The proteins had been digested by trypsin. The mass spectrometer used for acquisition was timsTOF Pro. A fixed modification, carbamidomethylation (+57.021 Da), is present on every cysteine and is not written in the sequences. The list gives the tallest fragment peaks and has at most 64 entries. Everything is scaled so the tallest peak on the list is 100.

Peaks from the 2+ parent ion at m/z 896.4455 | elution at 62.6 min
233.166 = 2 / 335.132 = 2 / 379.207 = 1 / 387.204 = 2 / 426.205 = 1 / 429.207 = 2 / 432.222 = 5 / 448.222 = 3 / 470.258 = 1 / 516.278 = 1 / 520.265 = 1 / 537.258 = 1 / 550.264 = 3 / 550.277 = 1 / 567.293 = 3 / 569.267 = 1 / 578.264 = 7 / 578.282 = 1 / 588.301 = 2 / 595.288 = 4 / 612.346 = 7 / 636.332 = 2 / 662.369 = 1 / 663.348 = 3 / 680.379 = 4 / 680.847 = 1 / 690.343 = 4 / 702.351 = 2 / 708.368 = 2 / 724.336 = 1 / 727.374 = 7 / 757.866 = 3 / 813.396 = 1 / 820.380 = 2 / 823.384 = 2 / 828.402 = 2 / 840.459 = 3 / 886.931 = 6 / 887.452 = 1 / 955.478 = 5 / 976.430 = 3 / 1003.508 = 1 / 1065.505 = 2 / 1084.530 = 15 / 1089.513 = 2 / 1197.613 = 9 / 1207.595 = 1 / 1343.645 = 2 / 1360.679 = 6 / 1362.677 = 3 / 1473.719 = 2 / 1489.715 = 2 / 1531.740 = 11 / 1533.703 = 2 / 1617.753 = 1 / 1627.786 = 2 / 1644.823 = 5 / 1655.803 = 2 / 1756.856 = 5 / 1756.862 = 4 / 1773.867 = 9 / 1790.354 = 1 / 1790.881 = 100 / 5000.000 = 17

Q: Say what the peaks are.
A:
612.346,y5
727.374,y6
840.459,y7
955.478,y8
1084.530,y9
1197.613,y10
1360.679,y11
680.847,y11 2+
1531.740,y13
1644.823,y14
432.222,b4
595.288,b5
708.368,b6
823.384,b14 2+
1343.645,y11-NH3
757.866,y13-NH3 2+
578.264,b5-NH3
820.380,b7-NH3
1627.786,b14-H2O
233.166,a2
567.293,a5
680.379,a6
887.452,prec-H2O 2+
379.207,internal-HQL
448.222,internal-LGNY

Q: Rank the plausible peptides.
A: FLGNYIEDIDSHQLK
Conf.: 0.99

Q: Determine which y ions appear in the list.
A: y5, y6, y7, y8, y9, y10, y11, y13 and y14.

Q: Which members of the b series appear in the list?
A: b4, b5, b6 and b14.

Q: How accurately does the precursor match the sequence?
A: The error is -4.2 ppm relative to the theoretical m/z of 896.4492.